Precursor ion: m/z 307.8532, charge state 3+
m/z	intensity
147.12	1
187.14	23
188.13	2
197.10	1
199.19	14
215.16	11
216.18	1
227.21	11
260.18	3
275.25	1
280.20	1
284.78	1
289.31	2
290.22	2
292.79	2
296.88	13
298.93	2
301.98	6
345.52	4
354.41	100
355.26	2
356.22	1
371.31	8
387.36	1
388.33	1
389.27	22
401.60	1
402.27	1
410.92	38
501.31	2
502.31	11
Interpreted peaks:
- y(5)++, 296.88
- y(6)++, 354.41
- y(7)++, 410.92
- b(2), 215.16
- y(3)-NH3, 371.31
- a(2), 187.14
Matches:
1. TLDGFIKK (prob. 0.90)
Calculated mass: 920.5331 Da | Precursor error: +5.0 ppm | Residues whose order the peaks leave open: G4-K8

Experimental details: The sample derives from Magallana gigas. Experimental condition: material: gill mitochondria; extract: phosphoprotein-enriched mitochondrial proteins. The sample was digested using trypsin. Low-resolution MS/MS; allow 0.5 m/z on fragment masses.